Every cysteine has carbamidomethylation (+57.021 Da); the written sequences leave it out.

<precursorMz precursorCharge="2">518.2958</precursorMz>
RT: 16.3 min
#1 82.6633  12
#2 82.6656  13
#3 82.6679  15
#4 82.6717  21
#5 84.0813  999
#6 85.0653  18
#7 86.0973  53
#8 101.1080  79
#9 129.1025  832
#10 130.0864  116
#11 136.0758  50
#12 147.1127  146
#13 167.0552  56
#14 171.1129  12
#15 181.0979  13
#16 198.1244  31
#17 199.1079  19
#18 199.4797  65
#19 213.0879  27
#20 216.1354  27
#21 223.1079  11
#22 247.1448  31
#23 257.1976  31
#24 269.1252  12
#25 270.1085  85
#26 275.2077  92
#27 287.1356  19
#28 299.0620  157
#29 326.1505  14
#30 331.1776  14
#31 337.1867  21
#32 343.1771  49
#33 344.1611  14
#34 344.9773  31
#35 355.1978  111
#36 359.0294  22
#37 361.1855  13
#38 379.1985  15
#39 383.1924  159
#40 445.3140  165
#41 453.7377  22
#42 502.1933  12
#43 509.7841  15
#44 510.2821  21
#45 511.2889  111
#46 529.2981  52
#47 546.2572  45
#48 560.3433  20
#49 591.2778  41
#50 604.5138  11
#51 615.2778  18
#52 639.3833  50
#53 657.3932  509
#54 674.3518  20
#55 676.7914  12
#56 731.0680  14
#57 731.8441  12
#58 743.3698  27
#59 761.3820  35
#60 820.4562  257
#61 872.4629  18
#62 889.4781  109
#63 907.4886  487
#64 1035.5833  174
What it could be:
- KSYPDGLKK [99%]
Modified residues: none | Theoretical neutral mass: 1034.5760 Da | Precursor mass error: +1.0 ppm | Matched intensity: 83% | Backbone bonds with an ion: 7 of 8 | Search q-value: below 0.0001 | Source protein: Pyruvate, phosphate dikinase (ppdK, A0A0B7GVS2) | Measured neutral mass: 1034.577 Da
Marked peaks:
| m/z | ion |
|---|---|
| 147.1127 | y1 |
| 275.2077 | y2 |
| 445.3140 | y4 |
| 560.3433 | y5 |
| 657.3932 | y6 |
| 820.4562 | y7 |
| 907.4886 | y8 |
| 216.1354 | b2 |
| 379.1985 | b3 |
| 591.2778 | b5 |
| 761.3820 | b7 |
| 889.4781 | b8 |
| 129.1025 | y1-H2O |
| 130.0864 | y1-NH3 |
| 257.1976 | y2-H2O |
| 639.3833 | y6-H2O |
| 198.1244 | b2-H2O |
| 199.1079 | b2-NH3 |
| 361.1855 | b3-H2O |
| 287.1356 | b5-H2O^2 |
| 743.3698 | b7-H2O |
| 101.1080 | a1 |
| 509.7841 | precursor-NH3^2 |
| 1035.5833 | precursor |
| 171.1129 | internal GL |
| 213.0879 | internal PD |
| 270.1085 | internal PDG |
| 383.1924 | internal PDGL |
| 511.2889 | internal PDGLK |
| 84.0813 | imm. K-NH3 |
| 86.0973 | imm. L/I |
| 136.0758 | imm. Y |

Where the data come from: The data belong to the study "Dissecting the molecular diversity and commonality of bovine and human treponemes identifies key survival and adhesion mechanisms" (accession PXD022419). The sample: organism: Treponema phagedenis; material: cell pellet. Digestion: trypsin. Spectra were acquired on Q Exactive.